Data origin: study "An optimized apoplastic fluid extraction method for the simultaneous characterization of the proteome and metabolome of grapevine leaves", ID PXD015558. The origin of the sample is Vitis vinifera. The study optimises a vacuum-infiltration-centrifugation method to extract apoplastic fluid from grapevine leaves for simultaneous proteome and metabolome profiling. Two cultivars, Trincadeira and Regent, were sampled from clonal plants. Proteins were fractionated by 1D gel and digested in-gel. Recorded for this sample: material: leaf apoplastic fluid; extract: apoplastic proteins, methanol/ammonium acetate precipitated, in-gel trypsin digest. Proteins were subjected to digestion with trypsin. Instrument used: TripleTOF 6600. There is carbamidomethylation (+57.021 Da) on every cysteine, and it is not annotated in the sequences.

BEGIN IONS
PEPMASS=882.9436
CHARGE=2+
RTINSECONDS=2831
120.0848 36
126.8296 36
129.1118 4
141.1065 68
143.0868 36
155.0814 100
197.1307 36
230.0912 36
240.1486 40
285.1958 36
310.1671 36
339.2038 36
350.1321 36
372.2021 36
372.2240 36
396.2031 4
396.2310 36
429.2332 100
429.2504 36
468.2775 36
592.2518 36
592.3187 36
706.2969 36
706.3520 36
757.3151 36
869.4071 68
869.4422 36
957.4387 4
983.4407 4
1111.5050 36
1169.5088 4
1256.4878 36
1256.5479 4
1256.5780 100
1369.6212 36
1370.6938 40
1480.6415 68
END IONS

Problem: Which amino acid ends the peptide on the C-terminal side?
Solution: Lysine, i.e. K.

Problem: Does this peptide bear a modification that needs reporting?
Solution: Nope.

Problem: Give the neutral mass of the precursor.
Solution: (m/z − 1.00728) × 2 = 1763.873 Da.

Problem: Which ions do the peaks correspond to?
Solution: b2 (155.08), y11 (1256.58), y8 (869.41), y13-NH3 (1480.64), PLQ internal (339.20), y4 (372.22), b4 (396.23), y5 (429.25), y6 (592.32), y7 (706.35), y12 (1369.62), y9 (983.44), y10 (1169.51)

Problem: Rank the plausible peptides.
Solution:
1. GPLQISWNYNYGPAGK (0.99)

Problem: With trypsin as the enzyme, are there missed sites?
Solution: No missed cleavages.